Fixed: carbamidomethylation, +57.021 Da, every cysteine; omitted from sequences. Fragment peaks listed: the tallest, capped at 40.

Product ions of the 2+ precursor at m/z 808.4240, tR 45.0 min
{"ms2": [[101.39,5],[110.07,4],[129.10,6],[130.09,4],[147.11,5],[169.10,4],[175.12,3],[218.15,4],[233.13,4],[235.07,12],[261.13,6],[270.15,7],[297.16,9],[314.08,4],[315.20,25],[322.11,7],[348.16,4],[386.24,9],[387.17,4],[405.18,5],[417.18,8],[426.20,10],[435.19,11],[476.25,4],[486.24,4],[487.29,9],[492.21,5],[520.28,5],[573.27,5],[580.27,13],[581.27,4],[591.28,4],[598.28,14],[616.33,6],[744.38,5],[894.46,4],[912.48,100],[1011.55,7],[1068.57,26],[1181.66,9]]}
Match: LSSM(ox)LGVPAQETAPAK (secure)
PTMs: oxidation on M4 | Elemental formula: C69H118N18O24S | Monoisotopic mass: 1614.8287 Da | Error: +2.9 ppm | Bond coverage: 11 of 15 | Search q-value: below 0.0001 | Measured neutral mass: 1614.833 Da
Fragment annotation: 147.11 = y1, 218.15 = y2, 315.20 = y3, 386.24 = y4, 487.29 = y5, 616.33 = y6, 744.38 = y7, 912.48 = y9, 1011.55 = y10, 1068.57 = y11, 1181.66 = y12, 435.19 = b4, 129.10 = y1-H2O, 130.09 = y1-NH3, 270.15 = b3-H2O, 417.18 = b4-H2O, 169.10 = int PA, 233.13 = int M(ox)L-CO, 235.07 = int SM(ox), 261.13 = int M(ox)L, 297.16 = int PAQ, 322.11 = int SSM(ox), 348.16 = int SM(ox)L, 405.18 = int SM(ox)LG, 426.20 = int PAQE, 598.28 = int PAQETA

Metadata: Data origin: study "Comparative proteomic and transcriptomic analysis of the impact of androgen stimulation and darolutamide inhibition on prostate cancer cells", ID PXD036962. The sample originates from Homo sapiens. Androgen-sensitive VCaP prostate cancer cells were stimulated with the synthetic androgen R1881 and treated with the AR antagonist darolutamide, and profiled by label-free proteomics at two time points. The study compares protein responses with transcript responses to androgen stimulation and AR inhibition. Digest: trypsin. MS/MS on Q Exactive Plus, fragmentation by HCD.